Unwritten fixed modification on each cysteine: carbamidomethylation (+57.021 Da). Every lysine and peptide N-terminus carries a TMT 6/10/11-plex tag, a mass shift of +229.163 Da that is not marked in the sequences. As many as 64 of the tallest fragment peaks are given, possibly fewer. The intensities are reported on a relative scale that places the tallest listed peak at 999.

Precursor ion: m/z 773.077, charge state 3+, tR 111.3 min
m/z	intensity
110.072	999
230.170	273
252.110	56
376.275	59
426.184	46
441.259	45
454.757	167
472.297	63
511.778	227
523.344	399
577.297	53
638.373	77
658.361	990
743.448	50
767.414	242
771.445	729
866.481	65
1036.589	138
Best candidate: LEADLHNMQGLVEDFK
Chance of being right: 99%
Alternative assignments: none found
Formula: C97[13C]8H167N23[15N]2O31S; Share of listed intensity explained: 98%; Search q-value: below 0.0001; Source protein: Keratin, type II cytoskeletal 8 (krt8, Q6NWF6); Taxon: Danio rerio; Observed mass: 2316.209 Da; Order taken from the database: L1-E2, A3-D4, G10-L11
Peaks accounted for: 376.275 y1, 523.344 y2, 638.373 y3, 767.414 y4, 866.481 y5, 1036.589 y7, 472.297 b2, 658.361 b4, 771.445 b5, 454.757 b6++, 511.778 b7++, 577.297 b8++, 743.448 a5, 252.110 int. HN, 110.072 immonium H, 230.170 cleaved tag

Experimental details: The sample was obtained from Danio rerio. Sample conditions: material: testis; time: 21 days exposure. The proteins had been digested by trypsin. Tandem mass spectra were obtained on Q Exactive.